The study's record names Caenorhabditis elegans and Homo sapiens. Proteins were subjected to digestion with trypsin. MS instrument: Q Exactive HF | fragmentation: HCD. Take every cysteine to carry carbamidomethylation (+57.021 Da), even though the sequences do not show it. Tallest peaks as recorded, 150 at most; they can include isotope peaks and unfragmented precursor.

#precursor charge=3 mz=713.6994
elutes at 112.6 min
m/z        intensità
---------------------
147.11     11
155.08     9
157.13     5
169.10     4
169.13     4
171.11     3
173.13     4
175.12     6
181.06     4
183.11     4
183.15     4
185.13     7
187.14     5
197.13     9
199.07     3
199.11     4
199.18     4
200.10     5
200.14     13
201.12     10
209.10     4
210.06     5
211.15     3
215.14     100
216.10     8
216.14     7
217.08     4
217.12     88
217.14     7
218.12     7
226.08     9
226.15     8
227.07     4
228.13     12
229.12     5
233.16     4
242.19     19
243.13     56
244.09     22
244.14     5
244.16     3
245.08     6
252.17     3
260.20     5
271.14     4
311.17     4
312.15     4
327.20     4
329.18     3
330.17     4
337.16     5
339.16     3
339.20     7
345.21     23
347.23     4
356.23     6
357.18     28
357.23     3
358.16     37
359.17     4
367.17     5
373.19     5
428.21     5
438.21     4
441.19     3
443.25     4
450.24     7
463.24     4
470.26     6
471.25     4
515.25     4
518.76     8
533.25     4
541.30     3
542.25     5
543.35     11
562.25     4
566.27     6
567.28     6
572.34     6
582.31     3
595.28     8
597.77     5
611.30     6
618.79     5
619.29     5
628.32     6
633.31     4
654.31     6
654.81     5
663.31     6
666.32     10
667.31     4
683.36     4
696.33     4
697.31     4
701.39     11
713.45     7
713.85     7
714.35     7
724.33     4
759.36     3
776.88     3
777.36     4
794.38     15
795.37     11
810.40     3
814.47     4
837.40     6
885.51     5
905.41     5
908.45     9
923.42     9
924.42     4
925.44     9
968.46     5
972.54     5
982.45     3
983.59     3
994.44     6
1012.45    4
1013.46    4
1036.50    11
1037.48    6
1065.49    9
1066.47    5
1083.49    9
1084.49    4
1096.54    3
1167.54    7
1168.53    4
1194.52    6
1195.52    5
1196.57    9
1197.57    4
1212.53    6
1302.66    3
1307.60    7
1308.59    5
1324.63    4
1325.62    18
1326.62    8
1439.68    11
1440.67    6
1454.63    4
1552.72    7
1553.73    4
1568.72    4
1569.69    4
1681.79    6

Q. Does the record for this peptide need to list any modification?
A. No modification to report.

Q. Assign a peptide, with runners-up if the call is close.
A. IEDLTQHAQMSAIENLKPT, 99%

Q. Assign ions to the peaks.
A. 217.12: y2 | 345.21: y3 | 572.34: y5 | 701.39: y6 | 814.47: y7 | 885.51: y8 | 443.25: y8++ | 972.54: y9 | 1302.66: y12 | 243.13: b2 | 358.16: b3 | 471.25: b4 | 837.40: b7 | 908.45: b8 | 1036.50: b9 | 518.76: b9++ | 1167.54: b10 | 1325.62: b12 | 663.31: b12++ | 1681.79: b15 | 199.11: y2-H2O | 327.20: y3-H2O | 618.79: b11-H2O++ | 619.29: b11-NH3++ | 1307.60: b12-H2O | 654.31: b12-H2O++ | 215.14: a2 | 330.17: a3 | 157.13: int(AI-CO) | 185.13: int(AI) | 200.10: int(AQ) | 200.14: int(NL-CO) | 201.12: int(DL-CO) | 209.10: int(HA) | 216.10: int(EN-CO) | 217.08: int(ED-CO) | 226.08: int(EN-H2O) | 226.15: int(KP) | 227.07: int(ED-H2O) | 228.13: int(NL) | 229.12: int(DL) | 242.19: int(LK) | 244.09: int(EN) | 245.08: int(ED) | 337.16: int(QHA) | 339.16: int(IEN-H2O) | 356.23: int(NLK) | 357.18: int(IEN) | 367.17: int(TQH) | 428.21: int(AIEN) | 438.21: int(TQHA) | 470.26: int(IENL) | 216.14: a2 M+1 | 218.12: y2 M+1 | 244.14: b2 M+1 | 359.17: b3 M+1 | 654.81: b12-H2O++ M+1 | 1168.53: b10 M+1 | 1308.59: b12-H2O M+1 | 1326.62: b12 M+1

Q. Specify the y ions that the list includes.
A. y2, y3, y5, y6, y7, y8, y9 and y12.

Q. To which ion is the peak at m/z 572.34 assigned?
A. m/z: 572.34 | Ion: y5 | Description: the last 5 residues (NLKPT), charge 1+